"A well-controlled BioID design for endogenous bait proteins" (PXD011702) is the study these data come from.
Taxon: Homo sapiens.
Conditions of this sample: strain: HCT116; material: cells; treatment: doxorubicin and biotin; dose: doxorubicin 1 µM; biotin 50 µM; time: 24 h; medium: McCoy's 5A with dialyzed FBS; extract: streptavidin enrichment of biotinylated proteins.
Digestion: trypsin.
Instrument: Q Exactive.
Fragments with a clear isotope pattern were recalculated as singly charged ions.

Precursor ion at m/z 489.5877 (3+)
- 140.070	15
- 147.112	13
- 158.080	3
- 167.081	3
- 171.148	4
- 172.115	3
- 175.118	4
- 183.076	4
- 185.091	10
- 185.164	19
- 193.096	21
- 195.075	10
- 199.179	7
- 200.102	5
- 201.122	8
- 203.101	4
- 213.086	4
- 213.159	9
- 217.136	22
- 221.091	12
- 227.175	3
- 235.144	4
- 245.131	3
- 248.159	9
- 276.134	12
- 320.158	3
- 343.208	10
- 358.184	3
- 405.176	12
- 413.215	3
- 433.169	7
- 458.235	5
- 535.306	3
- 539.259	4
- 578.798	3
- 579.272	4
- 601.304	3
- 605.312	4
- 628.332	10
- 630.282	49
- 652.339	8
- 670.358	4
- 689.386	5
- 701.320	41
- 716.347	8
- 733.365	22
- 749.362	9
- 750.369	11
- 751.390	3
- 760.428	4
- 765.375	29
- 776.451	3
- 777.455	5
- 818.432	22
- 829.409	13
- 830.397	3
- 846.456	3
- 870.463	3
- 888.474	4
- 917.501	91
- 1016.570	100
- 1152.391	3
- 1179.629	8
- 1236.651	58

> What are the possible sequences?
- ETGYVVERPSTTK | near certain

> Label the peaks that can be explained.
| m/z | ion |
|---|---|
| 147.112 | y(1) |
| 167.081 | int PS-H2O |
| 185.091 | int PS |
| 193.096 | int GY-CO |
| 203.101 | a(2) |
| 213.086 | b(2)-H2O |
| 221.091 | int GY |
| 248.159 | y(2) |
| 320.158 | int GYV |
| 433.169 | b(4)-H2O |
| 689.386 | y(6) |
| 818.432 | y(7) |
| 917.501 | y(8) |
| 1016.570 | y(9) |
| 1179.629 | y(10) |
| 1236.651 | y(11) |

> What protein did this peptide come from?
Bcl-2-associated transcription factor 1 (BCLAF1, Q9NYF8), residues 463 to 475.

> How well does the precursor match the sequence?
The error is 0.0 ppm, given a calculated m/z of 489.5877.

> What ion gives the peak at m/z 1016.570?
m/z 1016.570, ion y(9), the last 9 residues (VVERPSTTK), charge 1+.